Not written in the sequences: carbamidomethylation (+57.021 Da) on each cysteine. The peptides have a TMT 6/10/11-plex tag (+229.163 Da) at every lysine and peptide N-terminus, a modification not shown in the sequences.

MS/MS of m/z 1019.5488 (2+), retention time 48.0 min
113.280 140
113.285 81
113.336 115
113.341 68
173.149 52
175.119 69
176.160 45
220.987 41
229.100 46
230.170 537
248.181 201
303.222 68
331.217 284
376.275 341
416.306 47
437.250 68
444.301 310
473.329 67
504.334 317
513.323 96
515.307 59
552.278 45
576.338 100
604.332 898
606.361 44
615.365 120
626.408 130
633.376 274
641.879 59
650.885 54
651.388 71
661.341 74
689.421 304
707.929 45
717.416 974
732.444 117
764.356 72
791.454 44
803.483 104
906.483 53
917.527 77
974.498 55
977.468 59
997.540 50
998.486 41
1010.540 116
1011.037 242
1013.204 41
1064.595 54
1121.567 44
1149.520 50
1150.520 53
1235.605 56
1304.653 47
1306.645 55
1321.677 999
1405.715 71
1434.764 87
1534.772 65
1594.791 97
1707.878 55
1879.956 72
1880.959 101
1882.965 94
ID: TLCIPCFNAVEQK
Chance of being right: 0.99
Close rivals: nothing close
Mods: only the fixed ones
Molecular formula: C84[13C]8H150N20[15N]2O25S2
Calculated mass: 2037.0793 Da
Share of listed intensity explained: 74%
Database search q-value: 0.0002
Protein: Formylmethanofuran dehydrogenase (DQK91_11175, A0A6P1ZH80)
Protein positions: 190-202
Organism: Oceanidesulfovibrio marinus
Order not fixed by the main ion series: P5-C6
Interpreted peaks: {"230.170": "whole tag", "303.222": "a1", "331.217": "b1", "376.275": "y1", "416.306": "a2", "444.301": "b2", "504.334": "y2", "576.338": "a3", "604.332": "b3", "615.365": "y3-18", "633.376": "y3", "661.341": "y9^2+", "689.421": "a4", "717.416": "b4", "732.444": "y4", "803.483": "y5", "917.527": "y6", "974.498": "b6", "1010.540": "precursor-18^2+", "1011.037": "precursor-17^2+", "1064.595": "y7", "1121.567": "b7", "1235.605": "b8", "1304.653": "y9-17", "1306.645": "b9", "1321.677": "y9", "1405.715": "b10", "1434.764": "y10", "1594.791": "y11", "1707.878": "y12"}

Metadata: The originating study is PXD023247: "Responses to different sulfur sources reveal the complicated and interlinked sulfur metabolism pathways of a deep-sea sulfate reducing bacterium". The sample is from Oceanidesulfovibrio marinus. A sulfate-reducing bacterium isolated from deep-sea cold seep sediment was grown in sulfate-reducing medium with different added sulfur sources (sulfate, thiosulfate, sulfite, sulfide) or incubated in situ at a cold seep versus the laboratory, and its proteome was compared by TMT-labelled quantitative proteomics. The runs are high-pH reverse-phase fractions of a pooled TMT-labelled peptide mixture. Proteolysis was carried out with trypsin. The spectra come from Q Exactive Plus, and fragmentation was by HCD.